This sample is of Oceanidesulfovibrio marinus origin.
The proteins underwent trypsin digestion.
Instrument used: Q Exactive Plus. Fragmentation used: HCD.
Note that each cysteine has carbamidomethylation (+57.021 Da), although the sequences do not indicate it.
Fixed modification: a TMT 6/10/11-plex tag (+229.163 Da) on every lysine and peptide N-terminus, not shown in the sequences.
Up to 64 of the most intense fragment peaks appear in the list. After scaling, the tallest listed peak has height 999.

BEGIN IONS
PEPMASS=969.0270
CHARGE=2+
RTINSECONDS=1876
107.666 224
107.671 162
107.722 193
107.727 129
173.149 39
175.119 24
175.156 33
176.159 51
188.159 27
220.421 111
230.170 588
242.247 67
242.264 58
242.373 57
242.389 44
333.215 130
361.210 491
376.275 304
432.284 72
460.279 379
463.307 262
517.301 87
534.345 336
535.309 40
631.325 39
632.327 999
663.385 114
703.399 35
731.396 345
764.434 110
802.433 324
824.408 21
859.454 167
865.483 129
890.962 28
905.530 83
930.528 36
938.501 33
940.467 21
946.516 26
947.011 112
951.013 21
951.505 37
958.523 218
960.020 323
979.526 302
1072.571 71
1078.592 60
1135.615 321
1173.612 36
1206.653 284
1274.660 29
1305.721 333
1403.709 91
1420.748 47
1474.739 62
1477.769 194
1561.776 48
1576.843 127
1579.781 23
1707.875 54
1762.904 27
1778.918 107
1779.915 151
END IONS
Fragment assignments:
tag ion: 230.170
a1: 333.215
b1: 361.210
y1: 376.275
a2: 432.284
b2: 460.279
y2: 463.307
b3: 517.301
y3: 534.345
b4: 632.327
y4: 663.385
a5: 703.399
b5: 731.396
y5: 764.434
b6: 802.433
b7: 859.454
y6: 865.483
a8: 930.528
b8: 958.523
parent-H2O++: 960.020
y7: 979.526
b9: 1072.571
y8: 1078.592
y9: 1135.615
b10: 1173.612
y10: 1206.653
b11: 1274.660
y11: 1305.721
b12: 1403.709
y12: 1420.748
b13: 1474.739
y13: 1477.769
b14: 1561.776
y14: 1576.843
Sequences that fit:
1. MVGDVAGVNTTEASK	confident
Modified residues: only the fixed ones; Explained intensity: 78%; Stretches of unproven order: none